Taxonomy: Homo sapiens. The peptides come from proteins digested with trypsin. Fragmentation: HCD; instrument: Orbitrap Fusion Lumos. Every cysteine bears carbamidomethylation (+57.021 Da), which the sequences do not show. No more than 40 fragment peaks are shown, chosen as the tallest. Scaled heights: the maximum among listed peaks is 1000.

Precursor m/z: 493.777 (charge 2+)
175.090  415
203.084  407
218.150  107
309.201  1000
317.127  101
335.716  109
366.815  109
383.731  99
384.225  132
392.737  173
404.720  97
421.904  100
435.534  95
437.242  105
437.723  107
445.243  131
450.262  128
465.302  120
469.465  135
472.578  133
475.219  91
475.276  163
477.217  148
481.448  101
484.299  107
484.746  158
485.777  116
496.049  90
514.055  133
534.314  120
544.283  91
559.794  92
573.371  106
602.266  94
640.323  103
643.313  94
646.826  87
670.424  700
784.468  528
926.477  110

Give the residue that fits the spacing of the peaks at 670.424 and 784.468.
The step is 114.044; asparagine (N) has residue mass 114.043 and matches it.

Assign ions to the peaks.
  218.150 y2 +AK
  573.371 y4 +LK[+114.0429]
  670.424 y5 +P
  335.716 y5++
  784.468 y6 +N
  392.737 y6++
  203.084 b2 +AM
  317.127 b3 +N
  384.225 y6-NH3++
  175.090 a2

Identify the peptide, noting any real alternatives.
* AMNPLK[+114.0429]AK: 0.95

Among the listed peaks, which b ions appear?
b2 and b3.